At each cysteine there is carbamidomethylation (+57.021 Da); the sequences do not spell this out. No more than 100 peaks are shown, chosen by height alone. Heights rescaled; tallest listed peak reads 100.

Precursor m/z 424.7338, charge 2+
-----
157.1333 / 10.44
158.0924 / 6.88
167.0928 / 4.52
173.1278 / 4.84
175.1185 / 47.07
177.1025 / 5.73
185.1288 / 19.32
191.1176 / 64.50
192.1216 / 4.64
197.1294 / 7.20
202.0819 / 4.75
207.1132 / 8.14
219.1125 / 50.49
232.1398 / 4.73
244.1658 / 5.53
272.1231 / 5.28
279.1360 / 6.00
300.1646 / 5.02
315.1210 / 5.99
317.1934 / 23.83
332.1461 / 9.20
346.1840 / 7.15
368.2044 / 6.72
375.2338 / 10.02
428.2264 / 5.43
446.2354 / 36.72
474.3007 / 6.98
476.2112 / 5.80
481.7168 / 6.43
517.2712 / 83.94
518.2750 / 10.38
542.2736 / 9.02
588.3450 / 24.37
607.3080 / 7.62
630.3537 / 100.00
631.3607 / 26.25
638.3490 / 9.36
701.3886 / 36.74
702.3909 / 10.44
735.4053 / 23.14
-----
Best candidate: FALAEAAR
Assignment confidence: firm, 99%
Alternative assignments: none found
Mods: none
Chemical formula: C38H61N11O11
Calculated monoisotopic mass: 847.4552 Da
Mass error: -2.5 ppm
Explained intensity: 75%
Bonds covered: 6 of 7
Protein: Quinone oxidoreductase (qor, P43903)
Location: 300-307
Order not shown by the fragments: none
Labelled peaks: 630.3537 (y6), 517.2712 (y5), 191.1176 (a2), 219.1125 (b2), 175.1185 (y1), 701.3886 (y7), 446.2354 (y4), 631.3607 (y6 isotope), 317.1934 (y3), 185.1288 (internal AL), 157.1333 (internal AL-28), 702.3909 (y7 isotope), 518.2750 (y5 isotope), 158.0924 (y1-17), 428.2264 (y4-18), 272.1231 (internal AEA), 300.1646 (y3-17), 192.1216 (a2 isotope)

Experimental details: Organism of origin: Pseudomonas aeruginosa PAO1. Experimental condition: material: cells; medium: M9 minimal medium; time: 16 h (mid-log phase). Digestion was done with trypsin. Note that the instrument was Q Exactive.